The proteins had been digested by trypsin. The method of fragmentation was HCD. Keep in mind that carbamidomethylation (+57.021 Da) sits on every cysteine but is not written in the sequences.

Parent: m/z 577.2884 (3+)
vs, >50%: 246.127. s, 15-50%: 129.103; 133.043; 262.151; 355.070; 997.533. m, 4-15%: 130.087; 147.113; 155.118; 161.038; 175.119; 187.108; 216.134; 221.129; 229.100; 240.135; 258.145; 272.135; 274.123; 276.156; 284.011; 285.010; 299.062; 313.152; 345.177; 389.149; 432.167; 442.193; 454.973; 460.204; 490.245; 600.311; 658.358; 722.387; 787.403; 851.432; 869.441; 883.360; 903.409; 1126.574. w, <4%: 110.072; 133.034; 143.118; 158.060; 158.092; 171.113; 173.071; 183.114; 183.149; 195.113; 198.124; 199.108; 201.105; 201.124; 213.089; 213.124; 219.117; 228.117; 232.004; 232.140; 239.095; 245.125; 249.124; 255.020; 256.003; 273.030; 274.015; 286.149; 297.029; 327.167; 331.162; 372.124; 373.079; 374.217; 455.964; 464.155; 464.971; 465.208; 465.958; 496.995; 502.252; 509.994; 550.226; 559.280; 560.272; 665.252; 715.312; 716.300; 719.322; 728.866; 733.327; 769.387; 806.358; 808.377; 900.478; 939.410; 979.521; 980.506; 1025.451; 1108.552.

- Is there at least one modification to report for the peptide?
  No modifications to list.

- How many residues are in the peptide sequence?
  14 residues.

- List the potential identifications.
  CIDSKEPIERPEEK
Reliability: very strong, 99%

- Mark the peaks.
  - y1, 147.113
- y2, 276.156
- y4, 502.252
- y5, 658.358
- y6, 787.403
- y7, 900.478
- y8, 997.533
- y9, 1126.574
- y12(2+), 728.866
- b2, 274.123
- b3, 389.149
- b6, 733.327
- y1-H2O, 129.103
- y1-NH3, 130.087
- y2-H2O, 258.145
- y6-H2O, 769.387
- y8-H2O, 979.521
- y8-NH3, 980.506
- b6-H2O, 715.312
- b6-NH3, 716.300
- a1, 133.043
- a2, 246.127
- internal SK-H2O, 198.124
- internal SK, 216.134
- internal ER, 286.149
- internal DSK-H2O, 313.152
- internal SKE-H2O, 327.167
- internal DSK, 331.162
- internal SKE, 345.177
- internal DSKE, 460.204
- internal PIERPE, 722.387

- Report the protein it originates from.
  Protein PRRC2C (PRRC2C, Q9Y520), residues 953 to 966.